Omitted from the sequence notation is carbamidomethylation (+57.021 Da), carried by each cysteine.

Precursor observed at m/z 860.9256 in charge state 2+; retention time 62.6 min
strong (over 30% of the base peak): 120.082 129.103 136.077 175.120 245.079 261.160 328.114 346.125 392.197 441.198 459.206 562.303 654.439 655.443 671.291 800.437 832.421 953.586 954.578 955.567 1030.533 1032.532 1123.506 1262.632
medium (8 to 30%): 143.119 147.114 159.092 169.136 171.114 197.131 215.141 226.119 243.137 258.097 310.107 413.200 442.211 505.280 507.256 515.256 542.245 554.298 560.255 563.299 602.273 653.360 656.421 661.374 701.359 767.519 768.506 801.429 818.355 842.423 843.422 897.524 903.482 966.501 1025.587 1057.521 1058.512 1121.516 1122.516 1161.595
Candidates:
  [Formyl]-SETITEEELVGLMNK (confidence 0.85)
  anything else (confidence 0.15)
Mods: formylation on the N-terminus
Precursor error: +7.5 ppm
Share of listed intensity explained: 41%
Bond coverage: 12 of 14
Protein match: Carbonyl reductase [NADPH] 1 (CBR1, P16152)
Position in protein: 160-174
Protein's organism: Homo sapiens
Residues the ladder does not order: S1-E2, E8-L9
Peaks accounted for: 328.114 -> b3-H2O, 562.303 -> y5, 1262.632 -> y11, 346.125 -> b3, 441.198 -> b4-H2O, 1032.532 -> y9, 261.160 -> y2, 392.197 -> y3, 129.103 -> y1-H2O, 459.206 -> b4, 671.291 -> b6-H2O, 245.079 -> b2, 661.374 -> y6, 542.245 -> b5-H2O, 560.255 -> b5, 1161.595 -> y10, 903.482 -> y8, 147.114 -> y1, 505.280 -> y4, 818.355 -> b7

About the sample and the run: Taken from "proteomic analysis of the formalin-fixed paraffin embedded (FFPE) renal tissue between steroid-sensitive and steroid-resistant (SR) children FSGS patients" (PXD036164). This sample is of Homo sapiens origin. The sample: material: kidney biopsy, formalin-fixed paraffin-embedded; clinical group: focal segmental glomerulosclerosis (children). For digestion, trypsin was used. Measured on Q Exactive HF (HCD).